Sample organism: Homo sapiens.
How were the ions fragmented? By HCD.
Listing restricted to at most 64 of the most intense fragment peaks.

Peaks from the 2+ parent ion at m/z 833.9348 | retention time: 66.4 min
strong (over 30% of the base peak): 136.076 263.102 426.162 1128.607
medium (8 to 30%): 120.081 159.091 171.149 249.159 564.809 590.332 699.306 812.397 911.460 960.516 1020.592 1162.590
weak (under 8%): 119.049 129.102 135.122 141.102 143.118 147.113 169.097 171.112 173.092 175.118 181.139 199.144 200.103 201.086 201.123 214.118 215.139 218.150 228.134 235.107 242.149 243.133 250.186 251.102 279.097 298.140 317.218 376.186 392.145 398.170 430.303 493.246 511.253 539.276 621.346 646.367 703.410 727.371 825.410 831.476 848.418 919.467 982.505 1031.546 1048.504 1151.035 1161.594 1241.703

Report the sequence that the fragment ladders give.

Given a precursor m/z of 833.9348 and a charge of 2+, the neutral mass equals 1665.855 Da.

y series, read from the C-terminus, beginning at water plus a proton (19.018):
y1 147.113: +128.095 = K
y2 218.150: +71.037 = A
y3 317.218: +99.068 = V
y4 430.303: +113.085 = L/I
y5 590.332: +160.029 = C(+57.02)
y6 703.410: +113.078 = L/I
y7 831.476: +128.066 = Q
y8 960.516: +129.040 = E
y9 1031.546: +71.030 = A
y10 1128.607: +97.061 = P
y11 1241.703: +113.096 = L/I
The gap from the last y ion to the whole peptide (MH+) is 425.16, which corresponds to residues not identified by this step

b series, reading in from the N-terminus, initial value a proton (1.007):
b2 263.102: +262.095 = a gap consistent with D + F, or M + M
b3 426.162: +163.060 = Y

That gives (262.095 Da)YLPAEQLC[+57.0215]LVAK; these steps do not settle the rest. L = Leu or Ile.

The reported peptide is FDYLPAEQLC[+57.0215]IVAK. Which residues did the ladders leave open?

Gap 262.095 -> FD (262.095)
Total: 1665.844 Da calculated, 1665.855 Da from the precursor.

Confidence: 0.99
Matched peaks:
136.076,Y immonium
1128.607,y10
426.162,b3
263.102,b2
120.081,F immonium
564.809,y10(2+)
960.516,y8
590.332,y5
235.107,a2
1031.546,y9
298.140,int. PAE
169.097,int. PA
147.113,y1
1241.703,y11
398.170,a3
703.410,y6
218.150,y2
129.102,y1-H2O
317.218,y3
201.123,y2-NH3
621.346,y11(2+)
251.102,int. DY-CO
831.476,y7
201.086,int. AE
143.118,int. VA-CO
242.149,int. QL
141.102,int. PA-CO
825.410,precursor-NH3(2+)
171.112,int. VA
173.092,int. AE-CO
279.097,int. DY
430.303,y4